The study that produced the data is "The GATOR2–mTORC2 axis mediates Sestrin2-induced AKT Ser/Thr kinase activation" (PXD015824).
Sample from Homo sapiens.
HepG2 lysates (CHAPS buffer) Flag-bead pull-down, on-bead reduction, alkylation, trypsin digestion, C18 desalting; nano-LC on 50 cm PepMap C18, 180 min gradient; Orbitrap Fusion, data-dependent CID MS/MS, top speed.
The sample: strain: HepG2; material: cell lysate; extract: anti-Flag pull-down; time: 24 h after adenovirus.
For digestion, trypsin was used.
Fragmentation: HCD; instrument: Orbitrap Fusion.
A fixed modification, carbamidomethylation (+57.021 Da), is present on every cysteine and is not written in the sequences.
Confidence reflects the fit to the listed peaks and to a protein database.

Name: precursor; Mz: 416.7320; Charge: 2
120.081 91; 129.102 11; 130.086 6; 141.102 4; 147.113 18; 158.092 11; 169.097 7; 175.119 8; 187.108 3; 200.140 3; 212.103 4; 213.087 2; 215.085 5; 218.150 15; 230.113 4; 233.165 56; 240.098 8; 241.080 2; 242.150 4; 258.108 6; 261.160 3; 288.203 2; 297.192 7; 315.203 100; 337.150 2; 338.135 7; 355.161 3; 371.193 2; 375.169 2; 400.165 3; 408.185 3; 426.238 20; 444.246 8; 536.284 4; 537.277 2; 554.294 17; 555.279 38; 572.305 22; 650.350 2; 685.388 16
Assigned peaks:
147.11: y1+
218.15: y2+
315.20: y3+
444.25: y4+
572.31: y5+
685.39: y6+
261.16: b2+
129.10: y1-H2O+
130.09: y1-NH3+
200.14: y2-H2O+
297.19: y3-H2O+
426.24: y4-H2O+
554.29: y5-H2O+
555.28: y5-NH3+
233.17: a2+
141.10: internal-PA-CO
169.10: internal-PA
230.11: internal-QE-CO
240.10: internal-QE-H2O
242.15: internal-IQ
258.11: internal-QE
337.15: internal-QEP-H2O
355.16: internal-QEP
371.19: internal-IQE
120.08: imm(F)
Sequence: FIQEPAK
ID confidence: almost certain, 99%
Close rivals: n/a
Modified residues: none; Formula: C39H61N9O11; Calculated mass: 831.4491 Da; Bond coverage: 6 of 6; Source protein: Protein arginine N-methyltransferase 5 (PRMT5, O14744); Location: 54-60; Taxon: Homo sapiens; Measured neutral mass: 831.449 Da; Cleavage: one end was not made by the enzyme; Order taken from the database: none